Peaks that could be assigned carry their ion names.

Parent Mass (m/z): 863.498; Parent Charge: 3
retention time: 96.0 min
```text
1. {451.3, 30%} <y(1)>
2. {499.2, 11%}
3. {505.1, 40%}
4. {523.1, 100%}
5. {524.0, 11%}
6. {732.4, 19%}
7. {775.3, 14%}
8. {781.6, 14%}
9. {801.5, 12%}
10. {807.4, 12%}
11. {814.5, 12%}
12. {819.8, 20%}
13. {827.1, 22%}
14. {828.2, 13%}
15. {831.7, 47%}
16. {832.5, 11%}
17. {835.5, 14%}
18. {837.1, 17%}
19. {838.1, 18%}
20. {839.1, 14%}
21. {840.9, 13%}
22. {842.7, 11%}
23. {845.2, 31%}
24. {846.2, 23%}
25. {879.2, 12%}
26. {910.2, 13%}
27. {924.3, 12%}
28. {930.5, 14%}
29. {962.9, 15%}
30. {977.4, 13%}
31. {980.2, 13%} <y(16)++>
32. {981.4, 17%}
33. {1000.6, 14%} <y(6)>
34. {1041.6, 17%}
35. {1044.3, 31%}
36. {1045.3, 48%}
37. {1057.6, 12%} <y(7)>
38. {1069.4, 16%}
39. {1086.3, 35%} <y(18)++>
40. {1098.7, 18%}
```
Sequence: (tmtpro)-IPN(deam)IYAIGDVVAGPMLAHK(tmtpro) (prob. 25%); something else (prob. 75%)
Measured neutral mass: 2587.472 Da

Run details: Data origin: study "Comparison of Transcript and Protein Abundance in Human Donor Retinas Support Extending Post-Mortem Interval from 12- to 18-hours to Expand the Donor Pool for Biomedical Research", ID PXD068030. The sample derives from Homo sapiens. Digestion: trypsin. The mass spectrometer used was Orbitrap Eclipse, with CID as the fragmentation method. Low-resolution MS/MS; allow 0.5 m/z on fragment masses.